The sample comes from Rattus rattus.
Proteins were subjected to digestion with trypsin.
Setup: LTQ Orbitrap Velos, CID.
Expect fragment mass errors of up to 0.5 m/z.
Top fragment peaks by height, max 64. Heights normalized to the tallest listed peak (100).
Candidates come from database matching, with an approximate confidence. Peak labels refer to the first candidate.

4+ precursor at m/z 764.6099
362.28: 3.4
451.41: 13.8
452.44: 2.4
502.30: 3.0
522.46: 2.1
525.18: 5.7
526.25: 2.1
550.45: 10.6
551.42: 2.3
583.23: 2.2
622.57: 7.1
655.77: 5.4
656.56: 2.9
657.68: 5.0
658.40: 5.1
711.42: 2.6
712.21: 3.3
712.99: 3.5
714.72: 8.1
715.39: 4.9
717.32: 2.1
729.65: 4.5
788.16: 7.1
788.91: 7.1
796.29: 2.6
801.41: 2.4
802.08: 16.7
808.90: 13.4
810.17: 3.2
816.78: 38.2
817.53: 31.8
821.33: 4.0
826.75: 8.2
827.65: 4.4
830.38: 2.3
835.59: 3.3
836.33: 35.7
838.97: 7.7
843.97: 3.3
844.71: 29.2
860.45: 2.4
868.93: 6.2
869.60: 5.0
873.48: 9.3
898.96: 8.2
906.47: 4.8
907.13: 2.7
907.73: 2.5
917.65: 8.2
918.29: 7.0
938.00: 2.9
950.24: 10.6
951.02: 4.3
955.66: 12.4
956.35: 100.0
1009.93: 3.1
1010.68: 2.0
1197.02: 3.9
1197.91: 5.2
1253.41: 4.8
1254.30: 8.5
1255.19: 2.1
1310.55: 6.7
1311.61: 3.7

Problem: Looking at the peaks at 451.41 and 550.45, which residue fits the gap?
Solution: The peaks are 99.04 apart, matching valine (V) with residue mass 99.07.

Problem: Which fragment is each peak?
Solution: 451.41: y1+ | 550.45: y2+ | 816.78: y12++ | 873.48: y13++ | 938.00: y14++ | 802.08: y18+++ | 844.71: y19+++ | 956.35: y22+++ | 362.28: b3+ | 525.18: b4+ | 906.47: b7+ | 1310.55: b10+ | 655.77: b10++ | 1197.02: b20++ | 836.33: b21+++ | 950.24: y22-H2O+++ | 452.44: y1+ isotope | 526.25: b4+ isotope | 551.42: y2+ isotope | 1311.61: b10+ isotope

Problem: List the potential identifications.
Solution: (+42.01)-M(+15.99)DGYQRPC(+57.02)DEIGFNAEEAHNIVK(+304.21) (0.99)